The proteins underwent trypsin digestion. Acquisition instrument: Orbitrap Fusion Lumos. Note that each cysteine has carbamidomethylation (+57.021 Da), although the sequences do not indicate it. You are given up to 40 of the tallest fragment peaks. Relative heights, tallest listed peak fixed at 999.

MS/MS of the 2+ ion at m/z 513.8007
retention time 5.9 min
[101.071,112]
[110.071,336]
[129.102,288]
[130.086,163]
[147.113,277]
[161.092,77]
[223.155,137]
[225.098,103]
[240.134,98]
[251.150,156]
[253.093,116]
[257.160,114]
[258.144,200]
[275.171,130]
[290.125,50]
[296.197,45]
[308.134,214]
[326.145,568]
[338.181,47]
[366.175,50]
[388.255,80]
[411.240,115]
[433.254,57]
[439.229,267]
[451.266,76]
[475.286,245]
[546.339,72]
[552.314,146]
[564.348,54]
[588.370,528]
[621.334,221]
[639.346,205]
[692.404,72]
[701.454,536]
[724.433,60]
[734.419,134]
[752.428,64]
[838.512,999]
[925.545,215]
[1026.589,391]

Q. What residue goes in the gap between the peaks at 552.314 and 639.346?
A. With a residue mass of 87.032, serine (S) matches the gap of 87.032.

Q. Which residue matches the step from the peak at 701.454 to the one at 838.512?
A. The interval measures 137.058 and matches histidine (H), residue mass 137.059.

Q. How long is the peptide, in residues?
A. Length: 9 residues.

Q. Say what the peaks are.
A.
y1 +K	147.113
y2 +Q	275.171
y3 +L	388.255
y4 +S	475.286
y5 +L	588.370
y6 +I	701.454
y7 +H	838.512
y8 +S	925.545
b3 +TSH	326.145
b4 +I	439.229
b5 +L	552.314
b6 +S	639.346
b7 +L	752.428
y1-H2O	129.102
y1-NH3	130.086
y2-H2O	257.160
y2-NH3	258.144
b3-H2O	308.134
b6-H2O	621.334
b7-H2O	734.419
a2	161.092
a7	724.433
parent	1026.589
internal HI-CO	223.155
internal SH	225.098
internal HI	251.150
internal SHI	338.181
internal SHIL	451.266
immonium Q	101.071
immonium H	110.071

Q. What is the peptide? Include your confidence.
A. TSHILSLQK
Reliability: 99%

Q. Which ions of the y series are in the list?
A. y1, y2, y3, y4, y5, y6, y7 and y8.

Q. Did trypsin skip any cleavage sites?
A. None.